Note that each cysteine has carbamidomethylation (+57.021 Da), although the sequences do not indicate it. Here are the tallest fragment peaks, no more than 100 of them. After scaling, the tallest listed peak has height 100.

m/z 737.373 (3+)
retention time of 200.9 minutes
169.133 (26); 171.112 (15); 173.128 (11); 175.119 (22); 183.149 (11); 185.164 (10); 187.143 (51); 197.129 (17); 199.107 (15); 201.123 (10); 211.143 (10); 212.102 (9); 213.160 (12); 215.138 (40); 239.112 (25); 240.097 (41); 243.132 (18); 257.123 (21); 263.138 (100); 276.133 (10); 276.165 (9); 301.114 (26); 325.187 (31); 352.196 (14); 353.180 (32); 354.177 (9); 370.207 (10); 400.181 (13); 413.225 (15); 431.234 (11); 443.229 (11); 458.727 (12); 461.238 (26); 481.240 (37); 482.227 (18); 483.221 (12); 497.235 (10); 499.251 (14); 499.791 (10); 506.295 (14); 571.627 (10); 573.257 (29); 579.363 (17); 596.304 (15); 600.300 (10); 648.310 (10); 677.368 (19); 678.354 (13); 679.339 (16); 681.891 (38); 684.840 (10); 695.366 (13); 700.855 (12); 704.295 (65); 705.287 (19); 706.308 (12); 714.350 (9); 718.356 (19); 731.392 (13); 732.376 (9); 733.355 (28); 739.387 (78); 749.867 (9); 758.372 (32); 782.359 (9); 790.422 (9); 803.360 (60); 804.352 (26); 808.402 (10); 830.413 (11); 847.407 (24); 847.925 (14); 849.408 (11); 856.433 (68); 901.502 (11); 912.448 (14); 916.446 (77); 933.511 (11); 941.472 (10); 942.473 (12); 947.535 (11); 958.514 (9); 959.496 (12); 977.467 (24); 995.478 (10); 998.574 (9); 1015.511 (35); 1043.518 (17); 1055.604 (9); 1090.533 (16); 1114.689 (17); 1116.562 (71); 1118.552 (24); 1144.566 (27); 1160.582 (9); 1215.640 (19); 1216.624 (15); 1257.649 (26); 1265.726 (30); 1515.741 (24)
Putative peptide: QQIEPVN(+0.98)GQVTVLVMCHTR
Assignment confidence: almost certain
Modified residues: deamidation on N7 | Chemical formula: C93H156N28O30S2 | Calculated mass: 2209.0984 Da | Explained intensity: 52% | Backbone bonds with an ion: 16 of 18 | Taxon: Homo sapiens | Neutral mass: 2209.097 Da | Order not fixed by the main ion series: G8-Q9
Explained peaks: int PV-CO (169.133) | int VT-CO (173.128) | y1 (175.119) | int VL-CO (185.164) | int PV (197.129) | int VT (201.123) | int VL (213.160) | int IE-CO (215.138) | b2-H2O (239.112) | b2-NH3 (240.097) | int IE (243.132) | b2 (257.123) | y2 (276.165) | int N(+0.98)GQ (301.114) | b3-H2O (352.196) | b3-NH3 (353.180) | b3 (370.207) | int VN(+0.98)GQ (400.181) | y3 (413.225) | y7++ (458.727) | b4-H2O (481.240) | b4-NH3 (482.227) | int PVN(+0.98)GQ (497.235) | b4 (499.251) | y4 (573.257) | b5 (596.304) | b6-H2O (677.368) | b6 (695.366) | y12++ (700.855) | y5 (704.295) | y13-NH3++ (749.867) | y13++ (758.372) | y6 (803.360) | y15-NH3++ (847.925) | b8-H2O (849.408) | y15++ (856.433) | y16-NH3++ (912.448) | y7 (916.446) | b9-H2O (977.467) | b9 (995.478) | y8 (1015.511) | y9 (1116.562) | y10 (1215.640) | y13 (1515.741)

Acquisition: The sample material stems from Homo sapiens. Conditions of this sample: strain: K562; treatment: none (nuclear proteome); extract: nuclear extract, FASP digest; method: label-free, SAX fractionation; fraction: SAX pH 11. Tandem mass spectra were obtained by HCD.